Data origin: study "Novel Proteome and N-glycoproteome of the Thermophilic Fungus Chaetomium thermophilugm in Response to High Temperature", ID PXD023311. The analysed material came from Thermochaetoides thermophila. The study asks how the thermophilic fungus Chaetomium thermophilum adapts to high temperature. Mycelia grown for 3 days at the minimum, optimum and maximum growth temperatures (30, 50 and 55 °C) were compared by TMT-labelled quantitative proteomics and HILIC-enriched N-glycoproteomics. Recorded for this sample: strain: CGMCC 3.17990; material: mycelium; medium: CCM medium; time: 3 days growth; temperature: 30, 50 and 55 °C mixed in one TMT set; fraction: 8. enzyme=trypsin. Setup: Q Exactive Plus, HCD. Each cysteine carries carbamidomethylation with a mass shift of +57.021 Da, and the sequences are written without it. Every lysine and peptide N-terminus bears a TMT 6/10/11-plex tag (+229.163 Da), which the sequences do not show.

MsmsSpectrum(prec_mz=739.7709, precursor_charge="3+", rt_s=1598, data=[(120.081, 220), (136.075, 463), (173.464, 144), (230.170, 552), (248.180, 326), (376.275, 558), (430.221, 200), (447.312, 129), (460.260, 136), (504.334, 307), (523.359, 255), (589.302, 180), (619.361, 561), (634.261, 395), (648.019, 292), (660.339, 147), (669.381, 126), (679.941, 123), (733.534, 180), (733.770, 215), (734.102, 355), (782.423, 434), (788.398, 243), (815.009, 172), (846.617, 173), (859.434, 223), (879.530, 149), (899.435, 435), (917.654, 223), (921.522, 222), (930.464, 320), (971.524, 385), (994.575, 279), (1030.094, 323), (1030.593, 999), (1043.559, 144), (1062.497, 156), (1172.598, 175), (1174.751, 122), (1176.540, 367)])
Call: TEEAQAALEQALKK
Probability correct: 0.99
Mods: only the fixed ones
Calculated mass: 2216.2985 Da
Precursor mass error: -3.4 ppm
Explained intensity: 43%
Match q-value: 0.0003
Taxon: Chaetomium thermophilum
Annotation: {"376.275": "y1", "230.170": "whole tag", "734.102": "precursor-NH3+++", "930.464": "b7", "523.359": "y5++", "788.398": "b5", "917.654": "y4", "859.434": "b6", "921.522": "b13++", "733.770": "precursor-H2O+++", "589.302": "b3", "733.534": "y2", "1172.598": "b9", "846.617": "y3", "815.009": "y11++", "879.530": "y12++", "660.339": "b4", "1043.559": "b8", "460.260": "b2", "679.941": "y8++", "1174.751": "y6"}